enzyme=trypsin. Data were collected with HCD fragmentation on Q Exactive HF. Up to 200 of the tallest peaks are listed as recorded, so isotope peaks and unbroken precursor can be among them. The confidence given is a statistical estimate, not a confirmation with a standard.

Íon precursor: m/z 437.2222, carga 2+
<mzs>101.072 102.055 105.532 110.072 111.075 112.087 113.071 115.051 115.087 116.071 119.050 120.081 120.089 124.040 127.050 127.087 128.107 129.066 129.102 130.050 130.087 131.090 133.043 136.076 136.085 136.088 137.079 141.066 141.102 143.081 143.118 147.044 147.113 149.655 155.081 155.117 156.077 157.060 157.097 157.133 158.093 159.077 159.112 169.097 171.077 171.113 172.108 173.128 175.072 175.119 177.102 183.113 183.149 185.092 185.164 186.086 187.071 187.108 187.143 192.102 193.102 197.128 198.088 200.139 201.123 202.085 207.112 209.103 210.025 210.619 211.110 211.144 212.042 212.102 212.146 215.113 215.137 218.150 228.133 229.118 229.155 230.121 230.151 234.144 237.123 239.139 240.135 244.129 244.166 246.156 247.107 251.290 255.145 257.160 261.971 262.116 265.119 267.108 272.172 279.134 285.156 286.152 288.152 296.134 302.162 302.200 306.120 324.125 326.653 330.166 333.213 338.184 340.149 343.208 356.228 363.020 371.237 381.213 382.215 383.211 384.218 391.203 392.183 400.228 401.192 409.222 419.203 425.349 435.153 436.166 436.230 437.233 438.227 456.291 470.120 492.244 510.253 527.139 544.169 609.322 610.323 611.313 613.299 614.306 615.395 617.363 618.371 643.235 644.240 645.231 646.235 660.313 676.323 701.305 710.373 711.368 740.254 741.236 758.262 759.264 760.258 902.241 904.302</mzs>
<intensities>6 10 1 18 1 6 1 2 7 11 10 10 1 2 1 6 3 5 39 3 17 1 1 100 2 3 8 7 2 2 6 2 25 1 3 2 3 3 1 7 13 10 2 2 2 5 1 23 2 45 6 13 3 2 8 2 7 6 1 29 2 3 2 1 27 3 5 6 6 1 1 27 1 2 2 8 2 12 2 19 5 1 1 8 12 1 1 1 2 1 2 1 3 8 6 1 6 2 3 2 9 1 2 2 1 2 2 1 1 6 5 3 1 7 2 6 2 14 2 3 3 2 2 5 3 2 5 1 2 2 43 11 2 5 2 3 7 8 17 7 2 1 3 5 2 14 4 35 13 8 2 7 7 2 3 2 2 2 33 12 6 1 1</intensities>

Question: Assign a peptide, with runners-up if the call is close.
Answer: YTVEYAK (0.99)

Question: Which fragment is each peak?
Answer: immonium E at 102.055, y1-H2O at 129.102, y1-NH3 at 130.087, y1-NH3 M+1 at 131.090, immonium Y at 136.076, immonium Y M+1 at 137.079, y1 at 147.113, y2-H2O at 200.139, y2-NH3 at 201.123, y2 at 218.150, a2 at 237.123, b2-H2O at 247.107, b2 at 265.119, internal TVE at 330.166, y3 at 381.213, y3 M+1 at 382.215, internal VEY at 392.183, y4-H2O at 492.244, y4 at 510.253, y5 at 609.322, y5 M+1 at 610.323, y6 at 710.373

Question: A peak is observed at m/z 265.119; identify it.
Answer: At m/z 265.119 the ion is b2, which denotes the first 2 residues (YT), charge 1+.

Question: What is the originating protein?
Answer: PARP-type domain-containing protein (PHATR_46698, B5Y3H9), residues 6 to 12.